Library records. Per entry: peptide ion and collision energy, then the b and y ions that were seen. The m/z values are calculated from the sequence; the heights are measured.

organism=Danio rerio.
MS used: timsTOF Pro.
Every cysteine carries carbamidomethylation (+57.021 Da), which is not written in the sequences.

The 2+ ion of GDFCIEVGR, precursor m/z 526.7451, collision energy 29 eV
232.140 (36) "y2"
320.124 (63) "b3"
331.209 (98) "y3"
460.251 (93) "y4"
480.155 (48) "b4"
573.336 (84) "y5"
593.239 (21) "b5"
722.281 (18) "b6"
733.366 (100) "y6"
880.435 (36) "y7"

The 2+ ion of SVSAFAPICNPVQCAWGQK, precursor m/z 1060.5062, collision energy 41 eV
332.193 (72) "y3"
492.245 (42) "b5"
518.272 (31) "y4"
563.282 (100) "b6"
589.309 (46) "y5"
660.335 (18) "b7"
749.340 (72) "y6"
773.419 (67) "b8"
933.450 (13) "b9"
1073.520 (17) "y9"
1187.563 (12) "y10"
1243.614 (12) "b12"
1347.593 (37) "y11"
1557.730 (33) "y13"

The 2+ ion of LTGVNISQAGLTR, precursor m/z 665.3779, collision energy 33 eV
215.139 (30) "b2"
272.160 (29) "b3"
276.167 (16) "y2"
371.229 (26) "b4"
389.251 (35) "y3"
446.272 (33) "y4"
485.272 (33) "b5"
517.309 (14) "y5"
598.356 (33) "b6"
645.368 (100) "y6"
685.388 (25) "b7"
732.400 (31) "y7"
845.484 (6) "y8"
959.527 (34) "y9"
1115.617 (6) "y11"
1216.664 (16) "y12"

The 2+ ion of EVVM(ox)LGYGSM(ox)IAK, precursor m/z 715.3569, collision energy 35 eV
218.150 (41) "y2"
229.118 (47) "b2"
328.187 (100) "b3"
331.234 (28) "y3"
475.222 (47) "b4"
478.269 (18) "y4"
565.301 (24) "y5"
588.306 (26) "b5"
622.323 (91) "y6"
645.328 (25) "b6"
785.386 (31) "y7"
808.391 (22) "b7"
842.408 (79) "y8"
865.412 (12) "b8"
955.492 (38) "y9"
1102.527 (7) "y10"
1201.596 (9) "y11"

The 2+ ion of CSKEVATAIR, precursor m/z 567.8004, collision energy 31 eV
248.070 (40) "b2"
288.203 (27) "y2"
359.240 (40) "y3"
376.165 (67) "b3"
460.288 (69) "y4"
505.208 (81) "b4"
531.325 (94) "y5"
604.276 (10) "b5"
630.393 (58) "y6"
675.313 (9) "b6"
759.436 (100) "y7"
776.361 (26) "b7"
847.398 (29) "b8"
887.531 (10) "y8"
960.482 (10) "b9"
974.563 (9) "y9"

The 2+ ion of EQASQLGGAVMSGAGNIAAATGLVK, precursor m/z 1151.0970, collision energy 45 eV
246.181 (7) "y2"
329.146 (25) "b3"
359.265 (24) "y3"
416.178 (23) "b4"
416.287 (44) "y4"
517.334 (28) "y5"
544.236 (20) "b5"
588.372 (100) "y6"
657.320 (73) "b6"
659.409 (35) "y7"
714.342 (26) "b7"
730.446 (63) "y8"
771.363 (27) "b8"
842.400 (25) "b9"
843.530 (25) "y9"
941.469 (54) "b10"
957.573 (14) "y10"
1014.594 (31) "y11"
1072.509 (6) "b11"
1085.631 (20) "y12"
1142.653 (15) "y13"
1229.685 (7) "y14"
1287.600 (7) "b14"
1360.725 (18) "y15"

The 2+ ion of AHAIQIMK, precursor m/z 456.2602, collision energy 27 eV
209.103 (63) "b2"
278.153 (76) "y2"
280.140 (100) "b3"
391.237 (66) "y3"
393.224 (54) "b4"
519.296 (34) "y4"
521.283 (40) "b5"
632.380 (60) "y5"
634.367 (59) "b6"
703.417 (67) "y6"
765.408 (43) "b7"
840.476 (43) "y7"

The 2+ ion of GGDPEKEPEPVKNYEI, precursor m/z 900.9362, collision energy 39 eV
456.173 (68) "b5"
538.251 (92) "y4"
666.346 (55) "y5"
862.467 (100) "y7"
1088.562 (24) "y9"
1217.605 (55) "y10"

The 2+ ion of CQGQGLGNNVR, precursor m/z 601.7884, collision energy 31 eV
274.187 (44) "y2"
289.096 (55) "b2"
346.118 (36) "b3"
388.230 (55) "y3"
474.177 (33) "b4"
502.273 (41) "y4"
531.198 (23) "b5"
559.295 (100) "y5"
644.282 (29) "b6"
672.379 (55) "y6"
729.400 (45) "y7"
815.346 (39) "b8"
857.459 (35) "y8"
914.480 (86) "y9"
929.389 (15) "b9"
1028.458 (17) "b10"

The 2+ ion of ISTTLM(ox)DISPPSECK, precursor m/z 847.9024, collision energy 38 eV
307.143 (84) "y2"
403.219 (24) "b4"
516.303 (54) "b5"
523.218 (22) "y4"
620.271 (13) "y5"
663.338 (25) "b6"
717.324 (100) "y6"
778.365 (92) "b7"
804.356 (54) "y7"
891.449 (38) "b8"
917.440 (32) "y8"
978.481 (39) "b9"
1172.587 (13) "b11"
1179.502 (10) "y10"

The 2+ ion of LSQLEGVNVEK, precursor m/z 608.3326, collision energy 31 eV
375.224 (65) "y3"
442.266 (59) "b4"
489.267 (30) "y4"
571.309 (29) "b5"
588.335 (29) "y5"
628.330 (14) "b6"
645.357 (67) "y6"
774.399 (23) "y7"
887.483 (100) "y8"
940.510 (24) "b9"
1015.542 (12) "y9"
1102.574 (42) "y10"